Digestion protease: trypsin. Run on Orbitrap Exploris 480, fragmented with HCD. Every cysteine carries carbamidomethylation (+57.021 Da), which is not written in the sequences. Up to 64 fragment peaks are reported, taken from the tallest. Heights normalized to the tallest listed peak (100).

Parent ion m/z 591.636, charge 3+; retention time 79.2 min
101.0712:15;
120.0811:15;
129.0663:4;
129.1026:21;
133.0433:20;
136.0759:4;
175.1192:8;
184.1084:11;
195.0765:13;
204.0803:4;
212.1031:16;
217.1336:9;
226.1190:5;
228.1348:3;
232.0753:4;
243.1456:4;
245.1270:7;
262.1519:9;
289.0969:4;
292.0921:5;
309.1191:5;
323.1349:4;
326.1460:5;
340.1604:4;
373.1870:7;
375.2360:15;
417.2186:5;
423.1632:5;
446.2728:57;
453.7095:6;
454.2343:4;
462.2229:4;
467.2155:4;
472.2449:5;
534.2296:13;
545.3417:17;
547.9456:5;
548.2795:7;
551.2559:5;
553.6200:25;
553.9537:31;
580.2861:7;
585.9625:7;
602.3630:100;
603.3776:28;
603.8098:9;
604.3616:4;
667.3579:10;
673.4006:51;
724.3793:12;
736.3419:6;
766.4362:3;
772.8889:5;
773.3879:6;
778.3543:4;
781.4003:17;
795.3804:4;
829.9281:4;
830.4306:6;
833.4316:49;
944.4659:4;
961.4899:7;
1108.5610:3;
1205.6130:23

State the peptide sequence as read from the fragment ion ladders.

Neutral mass 1771.886 Da (precursor m/z 591.636, 3+).

y series from the C-terminal end, starting value H2O + H+ (19.018):
y1 175.1192: +156.1014 = R
y2 262.1519: +87.0327 = S
y3 375.2360: +113.0841 = L/I
y4 446.2728: +71.0368 = A
y5 545.3417: +99.0689 = V
y6 602.3630: +57.0213 = G
y7 673.4006: +71.0376 = A
y8 833.4316: +160.0310 = C(+57.02)
y9 961.4899: +128.0583 = Q
y10 1108.5610: +147.0711 = F
y11 1205.6130: +97.0520 = P
What is left from the last y ion to MH+: 567.28 = an unassigned stretch

b ions: N-terminus first, starting mass one proton (1.007):
b2 212.1031: +211.0958 = possibly N + P (order not shown)
b3 326.1460: +114.0429 = N

b 326.1460 plus y 1205.6130 differs from the neutral mass plus two protons by 242.14 = possibly E + L/I, or K + N (order not shown)

Reading, N- to C-terminus: <211.0958>N<242.14>PFQCAGVALSR (unresolved stretches are given as masses). Leu and Ile weigh the same, so both are written L.

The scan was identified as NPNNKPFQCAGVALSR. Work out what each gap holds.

NP weighs 211.096, for the gap of 211.0958.
NK weighs 242.138, for the gap of 242.14.
Its calculated mass is 1771.879 Da, and the precursor gives 1771.886.

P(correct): 99%
Ions assigned: imm. Q = 101.0712; imm. F = 120.0811; int(AG) = 129.0663; imm. C(cam) = 133.0433; y1 = 175.1192; a2 = 184.1084; b2-NH3 = 195.0765; int(CA-CO) = 204.0803; b2 = 212.1031; int(AGV) = 228.1348; int(CA) = 232.0753; int(NK) = 243.1456; y2-NH3 = 245.1270; y2 = 262.1519; int(QC) = 289.0969; b3-NH3 = 309.1191; b3 = 326.1460; int(PFQ) = 373.1870; y3 = 375.2360; y8²⁺ = 417.2186; b4-NH3 = 423.1632; y4 = 446.2728; b8-NH3²⁺ = 462.2229; y9-H2O²⁺ = 472.2449; y5 = 545.3417; b5-NH3 = 551.2559; y15³⁺ = 553.6200; y15³⁺ 13C = 553.9537; precursor-NH3³⁺ = 585.9625; y6 = 602.3630; y12²⁺ = 667.3579; y7 = 673.4006; y13²⁺ = 724.3793; y14-NH3²⁺ = 772.8889; y14-NH3²⁺ 13C = 773.3879; y14²⁺ = 781.4003; b7-NH3 = 795.3804; y15²⁺ = 829.9281; y15²⁺ 13C = 830.4306; y8 = 833.4316; y9-NH3 = 944.4659; y9 = 961.4899; y10 = 1108.5610; y11 = 1205.6130